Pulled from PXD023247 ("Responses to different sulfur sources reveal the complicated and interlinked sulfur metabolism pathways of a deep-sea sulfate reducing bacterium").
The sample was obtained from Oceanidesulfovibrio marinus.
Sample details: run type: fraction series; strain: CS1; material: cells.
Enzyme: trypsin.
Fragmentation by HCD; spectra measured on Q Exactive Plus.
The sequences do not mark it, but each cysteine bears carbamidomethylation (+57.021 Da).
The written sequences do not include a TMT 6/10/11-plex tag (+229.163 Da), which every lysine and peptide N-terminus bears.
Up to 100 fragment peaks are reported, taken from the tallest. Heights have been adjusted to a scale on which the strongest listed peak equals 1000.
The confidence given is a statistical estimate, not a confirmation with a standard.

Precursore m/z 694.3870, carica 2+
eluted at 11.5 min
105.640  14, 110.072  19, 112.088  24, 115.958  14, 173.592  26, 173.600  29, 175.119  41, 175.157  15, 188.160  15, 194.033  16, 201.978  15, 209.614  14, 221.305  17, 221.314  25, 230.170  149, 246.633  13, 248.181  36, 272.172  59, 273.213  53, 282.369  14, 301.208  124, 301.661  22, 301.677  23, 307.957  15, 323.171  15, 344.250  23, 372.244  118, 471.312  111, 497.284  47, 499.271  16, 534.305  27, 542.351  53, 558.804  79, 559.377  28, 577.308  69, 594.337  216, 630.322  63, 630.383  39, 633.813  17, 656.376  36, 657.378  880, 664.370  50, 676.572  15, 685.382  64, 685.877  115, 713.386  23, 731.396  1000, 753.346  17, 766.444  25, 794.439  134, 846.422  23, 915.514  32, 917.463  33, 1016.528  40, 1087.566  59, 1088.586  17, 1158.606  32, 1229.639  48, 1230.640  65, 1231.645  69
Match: AAVADHPPQPR
Est. probability: 0.99
Other candidates: none in contention
Molecular formula: C58[13C]4H99N18[15N]O17 | Intensity explained: 80% | Cleavages seen: 9 of 10 | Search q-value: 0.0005
Peak identities:
110.072	Imm-H
112.088	Imm-R-NH3
175.119	y1
230.170	tag ion
272.172	y2
273.213	a1
301.208	b1
323.171	internal PPQ
344.250	a2
372.244	b2
471.312	b3
497.284	y4
542.351	b4
558.804	b9 2+
577.308	y5-NH3
594.337	y5
657.378	b5
685.382	precursor-H2O 2+
685.877	precursor-NH3 2+
731.396	y6
766.444	a6
794.439	b6
846.422	y7
917.463	y8
1016.528	y9
1087.566	y10